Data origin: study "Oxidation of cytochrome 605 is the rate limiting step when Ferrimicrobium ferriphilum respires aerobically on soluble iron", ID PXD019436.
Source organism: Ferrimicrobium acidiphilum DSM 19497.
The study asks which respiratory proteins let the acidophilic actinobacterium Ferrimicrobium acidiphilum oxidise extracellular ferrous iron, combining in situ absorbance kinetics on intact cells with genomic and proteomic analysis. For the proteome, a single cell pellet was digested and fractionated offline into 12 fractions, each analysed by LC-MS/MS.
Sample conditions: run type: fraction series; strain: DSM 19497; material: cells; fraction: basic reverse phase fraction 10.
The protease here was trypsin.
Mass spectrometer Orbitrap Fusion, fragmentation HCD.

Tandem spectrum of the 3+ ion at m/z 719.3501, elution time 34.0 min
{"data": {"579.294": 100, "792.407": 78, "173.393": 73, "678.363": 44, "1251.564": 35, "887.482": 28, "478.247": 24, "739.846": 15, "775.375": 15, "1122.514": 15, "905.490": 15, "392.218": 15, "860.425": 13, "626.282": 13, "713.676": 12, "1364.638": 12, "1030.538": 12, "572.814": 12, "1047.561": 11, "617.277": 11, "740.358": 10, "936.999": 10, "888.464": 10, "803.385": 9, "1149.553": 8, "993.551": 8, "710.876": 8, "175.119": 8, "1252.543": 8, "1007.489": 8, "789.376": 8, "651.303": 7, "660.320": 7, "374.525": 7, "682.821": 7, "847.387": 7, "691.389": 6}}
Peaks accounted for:
y1: 175.119
y4: 478.247
y5: 579.294
y6: 678.363
y7: 792.407
y8: 905.490
y10: 1149.553
b8: 860.425
b9: 1007.489
b10: 1122.514
b11: 1251.564
b11++: 626.282
b12: 1364.638
b12++: 682.821
b13++: 739.846
b14++: 789.376
y7-NH3: 775.375
y8-H2O: 887.482
y8-NH3: 888.464
b11-H2O++: 617.277
precursor-NH3+++: 713.676
Peptide: LKGLGEM(ox)DFDELNVTTMAR [secure, 99%]
Mods: oxidation on M7
Elemental formula: C91H150N24O32S2
Error: -0.2 ppm
Explained intensity: 69%
Cleavages seen: 9 of 18
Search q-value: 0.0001
Source protein: DNA topoisomerase (ATP-hydrolyzing) (gyrBR, A0A0D8FW09)